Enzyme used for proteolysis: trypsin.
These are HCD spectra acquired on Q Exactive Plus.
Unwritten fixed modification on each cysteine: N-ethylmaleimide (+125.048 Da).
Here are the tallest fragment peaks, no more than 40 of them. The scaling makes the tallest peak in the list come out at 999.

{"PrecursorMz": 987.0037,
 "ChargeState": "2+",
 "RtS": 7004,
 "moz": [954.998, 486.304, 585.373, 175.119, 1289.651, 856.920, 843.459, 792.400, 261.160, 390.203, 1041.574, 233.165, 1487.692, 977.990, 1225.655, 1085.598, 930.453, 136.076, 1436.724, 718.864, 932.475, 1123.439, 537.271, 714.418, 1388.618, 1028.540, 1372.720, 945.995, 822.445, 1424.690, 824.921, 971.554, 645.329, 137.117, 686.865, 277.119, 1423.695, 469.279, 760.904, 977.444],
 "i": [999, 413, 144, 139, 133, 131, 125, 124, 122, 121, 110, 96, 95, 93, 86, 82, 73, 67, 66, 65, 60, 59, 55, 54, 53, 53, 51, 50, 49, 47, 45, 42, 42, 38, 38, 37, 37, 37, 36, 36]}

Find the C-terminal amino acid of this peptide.
That is arginine (R).

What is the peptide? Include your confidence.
{"IFEFFGM[+15.9949]NKEEVPTIR": "strong"}

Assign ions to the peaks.
prec-CH4SO²⁺	954.998
y4	486.304
y5	585.373
y1	175.119
y11	1289.651
y14²⁺	856.920
y7	843.459
y13²⁺	792.400
b2	261.160
b3	390.203
a2	233.165
b12	1487.692
prec-H2O²⁺	977.990
y11-CH4SO	1225.655
y9	1085.598
y15²⁺	930.453
y12	1436.724
y12²⁺	718.864
b4	537.271
y6	714.418
b11	1388.618
y12-CH4SO	1372.720
b12-CH4SO M+1	1424.690
y14-CH4SO²⁺	824.921
y8	971.554
y11²⁺	645.329
y12-CH4SO²⁺	686.865
internal FE	277.119
b12-CH4SO	1423.695
y4-NH3	469.279

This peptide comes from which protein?
Protein disulfide-isomerase (Pdi, P54399), residues 301 to 316.

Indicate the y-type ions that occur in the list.
y1, y4, y5, y6, y7, y8, y9, y11, y12, y13, y14 and y15.

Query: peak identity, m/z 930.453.
The identity of the m/z 930.453 peak is y15²⁺: the last 15 residues (FEFFGMNKEEVPTIR), charge 2+.